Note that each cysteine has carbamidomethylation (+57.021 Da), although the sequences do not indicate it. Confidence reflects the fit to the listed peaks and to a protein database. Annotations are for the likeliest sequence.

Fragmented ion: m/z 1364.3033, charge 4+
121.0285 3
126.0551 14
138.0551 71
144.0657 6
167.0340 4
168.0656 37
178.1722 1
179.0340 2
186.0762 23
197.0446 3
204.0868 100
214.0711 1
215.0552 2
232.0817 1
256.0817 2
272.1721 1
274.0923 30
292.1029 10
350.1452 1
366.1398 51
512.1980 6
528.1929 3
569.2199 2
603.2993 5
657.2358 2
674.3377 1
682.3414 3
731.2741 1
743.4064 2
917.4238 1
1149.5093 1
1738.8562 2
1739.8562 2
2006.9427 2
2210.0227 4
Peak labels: ox HexNAc fragment (138.06), ox HexNAc fragment (144.07), ox HexNAc-2H2O (168.07), ox HexNAc-H2O (186.08), ox HexNAc (204.09), ox NeuAc-H2O (274.09), ox NeuAc (292.10), ox HexHexNAc (366.14), ox HexHexNAcFuc (512.20), ox Hex2HexNAc (528.19), y5 (603.30), ox HexHexNAcNeuAc (657.24), y6 (674.34), y8 (917.42), y10 (1149.51), Y0 (2006.94), Y1 (2210.02)
Peptide call: AVISMLNETMNEAPEETK plus an N-glycan near 3447 Da; its composition is open - strong
Precursor neutral mass: 5453.184 Da

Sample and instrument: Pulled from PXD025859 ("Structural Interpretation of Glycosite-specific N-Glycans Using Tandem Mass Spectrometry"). Peptides were generated by digestion with trypsin. Fragmentation by HCD; spectra measured on Orbitrap Fusion Lumos.